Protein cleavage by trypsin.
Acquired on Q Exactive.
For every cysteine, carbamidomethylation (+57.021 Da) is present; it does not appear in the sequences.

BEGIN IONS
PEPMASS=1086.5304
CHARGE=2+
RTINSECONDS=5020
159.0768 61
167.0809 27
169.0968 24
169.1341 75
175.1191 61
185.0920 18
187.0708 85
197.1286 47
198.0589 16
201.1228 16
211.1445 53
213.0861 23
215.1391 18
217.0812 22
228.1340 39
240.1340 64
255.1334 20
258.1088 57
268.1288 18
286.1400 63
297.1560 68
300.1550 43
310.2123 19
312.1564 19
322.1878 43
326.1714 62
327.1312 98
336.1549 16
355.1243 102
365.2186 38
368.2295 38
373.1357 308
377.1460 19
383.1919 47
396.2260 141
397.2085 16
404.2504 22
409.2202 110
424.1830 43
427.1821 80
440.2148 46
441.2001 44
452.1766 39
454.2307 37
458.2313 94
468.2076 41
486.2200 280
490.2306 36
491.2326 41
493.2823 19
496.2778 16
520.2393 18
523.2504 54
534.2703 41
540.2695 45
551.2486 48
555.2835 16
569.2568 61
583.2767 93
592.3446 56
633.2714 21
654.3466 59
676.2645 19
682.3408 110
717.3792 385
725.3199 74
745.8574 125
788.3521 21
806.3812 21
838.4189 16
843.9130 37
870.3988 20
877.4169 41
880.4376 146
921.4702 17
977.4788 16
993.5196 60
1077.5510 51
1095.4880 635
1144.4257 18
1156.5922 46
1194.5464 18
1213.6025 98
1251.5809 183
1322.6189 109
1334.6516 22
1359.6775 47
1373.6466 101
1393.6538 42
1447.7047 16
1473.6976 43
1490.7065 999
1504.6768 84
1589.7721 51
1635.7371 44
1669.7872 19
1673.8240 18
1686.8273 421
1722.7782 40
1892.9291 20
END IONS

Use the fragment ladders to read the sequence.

The 2+ precursor ion, m/z 1086.5304, has neutral mass 2171.046 Da.

Starting from water plus a proton (19.018), the y series reads from the C-terminus:
y1 175.1191: +156.1013 = R
y2 322.1878: +147.0687 = F
y3 409.2202: +87.0324 = S
y? 725.3199: +316.0997 = residues left unassigned
y? 1095.4880: +370.1681 = residues left unassigned
y? 1194.5464: +99.0584 = V
y? 1251.5809: +57.0345 = G
y? 1322.6189: +71.0380 = A
y? 1393.6538: +71.0349 = A
y? 1490.7065: +97.0527 = P
y? 1589.7721: +99.0656 = V
y? 1686.8273: +97.0552 = P
From the last y ion to the whole peptide (MH+): 485.23 = residues left unassigned

In the b series, reading runs from the N-terminus and begins at a proton (1.007):
b? 187.0708: +186.0635 = a gap that fits W, or A + D, or E + G (order open)
b? 258.1088: +71.0380 = A
b? 373.1357: +115.0269 = D
b? 486.2200: +113.0843 = L/I
b? 583.2767: +97.0567 = P
b? 682.3408: +99.0641 = V
b? 921.4702: +239.1294 = residues left unassigned
b? 1077.5510: +156.0808 = a gap that fits G + V (order open)
b? 1334.6516: +257.1006 = a gap that fits A + W, or C(+57.02) + P, or E + Q (order open)

Joining the ladders at b 1334.6516 and y 725.3199: 113.09 = L/I

Together the steps give [186.0635]ADLPVPAAGV[257.1006]L[316.0997]SFR, with each open stretch written as its mass. L stands for leucine or isoleucine, which have the same mass.

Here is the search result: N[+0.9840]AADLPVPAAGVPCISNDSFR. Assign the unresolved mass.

N[+0.9840]A accounts for the 186.0635 gap (calc. 186.064).
PC[+57.0215] accounts for the 257.1006 gap (calc. 257.083).
SND accounts for the 316.0997 gap (calc. 316.102).
Peptide mass: 2171.032 Da (calculated).

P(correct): 90%
Peak identities:
* 159.08 = a2
* 169.10 = PA internal
* 169.13 = PV-CO internal
* 175.12 = y1
* 187.07 = b2
* 197.13 = PV internal
* 201.12 = IS internal
* 211.14 = LP internal
* 228.13 = AGV internal
* 240.13 = PAA internal
* 258.11 = b3
* 297.16 = PAAG internal
* 300.16 = ADL internal
* 310.21 = LPV internal
* 322.19 = y2
* 326.17 = DLP internal
* 355.12 = b4-H2O
* 365.22 = PVPA internal
* 373.14 = b4
* 396.23 = PAAGV internal
* 397.21 = ADLP internal
* 409.22 = y3
* 468.21 = b5-H2O
* 486.22 = b5
* 583.28 = b6
* 654.35 = a7
* 682.34 = b7
* 725.32 = y6
* 745.86 = y14(2+)
* 843.91 = y16(2+)
* 921.47 = b10
* 1077.55 = b12
* 1095.49 = y9
* 1156.59 = b13-H2O
* 1194.55 = y10
* 1251.58 = y11
* 1322.62 = y12
* 1334.65 = b14
* 1393.65 = y13
* 1490.71 = y14
* 1589.77 = y15
* 1669.79 = y16-NH3
* 1686.83 = y16